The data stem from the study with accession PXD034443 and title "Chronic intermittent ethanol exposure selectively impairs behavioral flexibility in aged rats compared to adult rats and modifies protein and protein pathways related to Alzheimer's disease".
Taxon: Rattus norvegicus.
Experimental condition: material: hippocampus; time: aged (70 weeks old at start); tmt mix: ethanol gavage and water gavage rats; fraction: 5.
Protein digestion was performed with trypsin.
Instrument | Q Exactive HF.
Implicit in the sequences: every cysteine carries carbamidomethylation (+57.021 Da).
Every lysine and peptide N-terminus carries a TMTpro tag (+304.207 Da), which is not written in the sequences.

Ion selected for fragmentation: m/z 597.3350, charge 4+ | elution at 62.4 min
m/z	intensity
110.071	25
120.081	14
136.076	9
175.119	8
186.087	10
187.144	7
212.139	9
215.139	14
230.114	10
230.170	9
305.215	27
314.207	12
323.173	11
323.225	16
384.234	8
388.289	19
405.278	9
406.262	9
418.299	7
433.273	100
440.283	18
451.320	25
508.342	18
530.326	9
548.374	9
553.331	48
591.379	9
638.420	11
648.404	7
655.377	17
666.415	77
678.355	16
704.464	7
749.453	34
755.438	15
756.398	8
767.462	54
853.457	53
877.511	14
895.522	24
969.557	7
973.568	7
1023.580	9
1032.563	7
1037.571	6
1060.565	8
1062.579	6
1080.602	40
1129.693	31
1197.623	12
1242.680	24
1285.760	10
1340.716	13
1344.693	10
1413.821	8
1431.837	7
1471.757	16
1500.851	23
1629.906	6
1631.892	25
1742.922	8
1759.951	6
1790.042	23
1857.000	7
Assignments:
- y1, 175.119
- y6, 756.398
- y7, 853.457
- y8, 1285.760
- y9, 1413.821
- y10, 1500.851
- y11, 1631.892
- y12, 1759.951
- y13, 1857.000
- b1, 433.273
- b2, 530.326
- b4, 755.438
- y12-NH3, 1742.922
- a1, 405.278
- int. PPQ, 323.173
- int. SQK, 648.404
- imm F, 120.081
- intact tag, 305.215
Best candidate: QPPQMSQKPSFVTFR
Estimated confidence: near certain, 99%
Modifications: only the fixed ones
Formula: C96[13C]14H174N24[15N]4O28S
Theoretical neutral mass: 2385.3124 Da
Error: -0.6 ppm
Share of listed intensity explained: 31%
Bond coverage: 10 of 14
Taxon: Rattus norvegicus
Neutral mass: 2385.311 Da